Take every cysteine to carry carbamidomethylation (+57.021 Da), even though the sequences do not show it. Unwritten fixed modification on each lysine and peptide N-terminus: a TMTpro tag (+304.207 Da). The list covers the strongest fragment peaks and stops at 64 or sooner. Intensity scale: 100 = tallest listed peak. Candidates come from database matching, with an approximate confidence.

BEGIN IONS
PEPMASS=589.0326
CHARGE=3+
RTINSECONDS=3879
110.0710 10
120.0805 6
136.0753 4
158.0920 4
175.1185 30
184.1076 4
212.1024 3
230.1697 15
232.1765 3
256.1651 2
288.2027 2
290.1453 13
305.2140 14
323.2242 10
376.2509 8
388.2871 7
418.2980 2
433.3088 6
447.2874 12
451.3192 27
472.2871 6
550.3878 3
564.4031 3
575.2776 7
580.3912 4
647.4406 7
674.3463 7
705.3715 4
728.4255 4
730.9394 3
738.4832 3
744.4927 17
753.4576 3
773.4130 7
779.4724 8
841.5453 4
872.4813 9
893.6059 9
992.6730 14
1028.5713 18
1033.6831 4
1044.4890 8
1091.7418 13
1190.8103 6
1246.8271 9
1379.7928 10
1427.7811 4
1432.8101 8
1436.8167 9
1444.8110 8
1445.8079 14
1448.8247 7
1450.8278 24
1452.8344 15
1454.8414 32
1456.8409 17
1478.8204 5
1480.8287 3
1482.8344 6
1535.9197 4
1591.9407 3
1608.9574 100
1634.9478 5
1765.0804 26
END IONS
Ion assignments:
y1 +R	175.1185
y2 +D	290.1453
y5 +GVE	575.2776
y6 +V	674.3463
y7 +V	773.4130
y8 +V	872.4813
y10 +GV	1028.5713
b3 +KGV	893.6059
b4 +V	992.6730
b5 +V	1091.7418
b6 +V	1190.8103
y1-NH3	158.0920
p	1765.0804
GVV internal	256.1651
whole tag	305.2140
Rank 1: KGVVVVGVEDR
Confidence in the match: 0.99
Could also be: nothing close
Elemental formula: C66[13C]14H139N17[15N]4O22; Theoretical neutral mass: 1764.0755 Da; Cleavages seen: 7 of 10; Taxon: Mus musculus; Observed mass: 1764.076 Da; Residues whose order the peaks leave open: G2-V3, G7-E9

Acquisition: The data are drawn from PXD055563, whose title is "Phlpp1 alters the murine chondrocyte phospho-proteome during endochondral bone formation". Source species: Mus musculus. Sample conditions: material: chondrocytes; extract: total protein (unenriched); fraction: 11. Enzyme: trypsin. The mass spectrometer used for acquisition was Orbitrap Fusion Lumos.